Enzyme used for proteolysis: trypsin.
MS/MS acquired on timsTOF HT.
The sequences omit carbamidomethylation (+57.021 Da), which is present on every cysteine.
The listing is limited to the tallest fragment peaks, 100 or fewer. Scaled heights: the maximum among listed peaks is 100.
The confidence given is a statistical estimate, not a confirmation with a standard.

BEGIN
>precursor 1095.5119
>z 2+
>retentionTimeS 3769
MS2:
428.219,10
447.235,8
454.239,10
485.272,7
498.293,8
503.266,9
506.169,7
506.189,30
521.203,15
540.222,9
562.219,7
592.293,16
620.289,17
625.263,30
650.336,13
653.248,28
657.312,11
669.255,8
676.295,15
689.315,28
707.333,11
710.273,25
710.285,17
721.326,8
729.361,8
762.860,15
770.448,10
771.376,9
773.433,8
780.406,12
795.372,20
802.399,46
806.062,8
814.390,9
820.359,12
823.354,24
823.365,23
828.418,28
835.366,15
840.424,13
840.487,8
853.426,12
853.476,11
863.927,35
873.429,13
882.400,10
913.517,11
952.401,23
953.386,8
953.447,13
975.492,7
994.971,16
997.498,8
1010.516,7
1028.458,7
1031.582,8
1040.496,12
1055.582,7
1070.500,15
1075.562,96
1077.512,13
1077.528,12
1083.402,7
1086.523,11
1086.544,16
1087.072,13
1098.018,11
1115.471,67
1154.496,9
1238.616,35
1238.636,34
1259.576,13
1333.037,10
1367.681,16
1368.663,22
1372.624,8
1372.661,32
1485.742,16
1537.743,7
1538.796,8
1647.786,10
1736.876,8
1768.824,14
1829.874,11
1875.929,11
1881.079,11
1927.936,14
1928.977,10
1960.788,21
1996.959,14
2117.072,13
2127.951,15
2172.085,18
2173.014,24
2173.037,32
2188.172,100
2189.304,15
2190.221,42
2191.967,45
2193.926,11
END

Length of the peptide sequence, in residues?
Residue count: 18.

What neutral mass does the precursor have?
The expression (m/z − 1.00728) × 2 evaluates to 2189.009 Da.

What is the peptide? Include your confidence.
DFQDFGLEYPTNLFMQPK
Assignment confidence: high

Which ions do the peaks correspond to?
y4 = 503.266, b4 = 506.189, a5 = 625.263, y5 = 650.336, b5 = 653.248, b6 = 710.273, a7 = 795.372, b7 = 823.365, b8 = 952.401, y9 = 1075.562, p-H2O++ = 1086.523, b9 = 1115.471, y10 = 1238.616, y11 = 1367.681, y13 = 1537.743, y16 = 1927.936

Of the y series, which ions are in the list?
y4, y5, y9, y10, y11, y13 and y16.